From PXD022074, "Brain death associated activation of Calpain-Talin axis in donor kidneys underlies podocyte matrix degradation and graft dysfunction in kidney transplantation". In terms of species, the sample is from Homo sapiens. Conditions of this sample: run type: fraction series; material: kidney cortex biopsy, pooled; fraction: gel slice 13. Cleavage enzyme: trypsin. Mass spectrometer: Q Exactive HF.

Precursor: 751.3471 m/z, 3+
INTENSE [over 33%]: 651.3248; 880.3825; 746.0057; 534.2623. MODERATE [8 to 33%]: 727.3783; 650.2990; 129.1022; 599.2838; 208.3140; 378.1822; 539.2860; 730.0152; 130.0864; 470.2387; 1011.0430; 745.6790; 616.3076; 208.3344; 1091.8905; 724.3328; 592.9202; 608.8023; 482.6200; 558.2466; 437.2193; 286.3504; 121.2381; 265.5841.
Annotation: 378.18 y(3)+, 650.30 y(6)+, 880.38 y(8)+, 470.24 b(4)+, 599.28 b(5)+, 727.38 b(6)+, 129.10 y(1)-H2O+, 130.09 y(1)-NH3+, 730.02 precursor-CH4SO+++, 745.68 precursor-NH3+++
Sequences that fit:
1. RSPEEKQEM(+15.99)LQTEGSQC(+57.02)AK, probability 0.90
Modified residues: oxidation on M9 and carbamidomethylation on C17; Formula: C89H150N28O36S2; Calculated mass: 2251.0209 Da; Backbone bonds with an ion: 6 of 18; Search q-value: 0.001; Taxon: Homo sapiens; Residues whose order the peaks leave open: R1-E4, Q7-Q11, T12-E13, G14-Q16, C17-K19